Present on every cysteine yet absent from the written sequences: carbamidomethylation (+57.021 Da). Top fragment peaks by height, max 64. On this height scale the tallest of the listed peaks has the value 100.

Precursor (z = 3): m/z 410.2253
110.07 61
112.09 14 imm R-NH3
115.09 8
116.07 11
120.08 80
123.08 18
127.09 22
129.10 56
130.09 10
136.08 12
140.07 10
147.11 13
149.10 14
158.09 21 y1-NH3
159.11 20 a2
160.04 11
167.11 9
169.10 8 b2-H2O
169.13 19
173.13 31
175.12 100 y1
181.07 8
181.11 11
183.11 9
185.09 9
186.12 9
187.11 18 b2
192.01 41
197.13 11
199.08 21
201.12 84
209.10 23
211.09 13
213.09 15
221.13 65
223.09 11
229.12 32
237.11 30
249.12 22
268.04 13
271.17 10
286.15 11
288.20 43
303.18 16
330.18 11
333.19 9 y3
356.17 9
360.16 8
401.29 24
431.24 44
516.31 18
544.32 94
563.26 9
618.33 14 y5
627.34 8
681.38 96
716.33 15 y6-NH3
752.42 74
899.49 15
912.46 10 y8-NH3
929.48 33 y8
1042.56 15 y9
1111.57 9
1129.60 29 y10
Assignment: VSLPVDRETGR (confidence 99%)
PTMs: none
Formula: C51H89N17O18
Mass error: -2.5 ppm
Explained intensity: 19%
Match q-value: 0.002
Observed mass: 1227.654 Da

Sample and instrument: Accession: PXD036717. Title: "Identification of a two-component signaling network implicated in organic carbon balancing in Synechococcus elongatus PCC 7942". The analysed material came from Synechococcus elongatus PCC 7942 = FACHB-805. Experimental condition: strain: PCC 7942; material: cells; genotype: sucrose export strain (CscB-SPS); extract: streptavidin-enriched biotinylated proteins; comparison: RpaA-APEX2 bait versus parent strain without fusion. Enzyme used for proteolysis: trypsin. The instrument in this experiment was Q Exactive. Processing: isotope clusters collapsed and converted to charge 1; other peaks left as measured.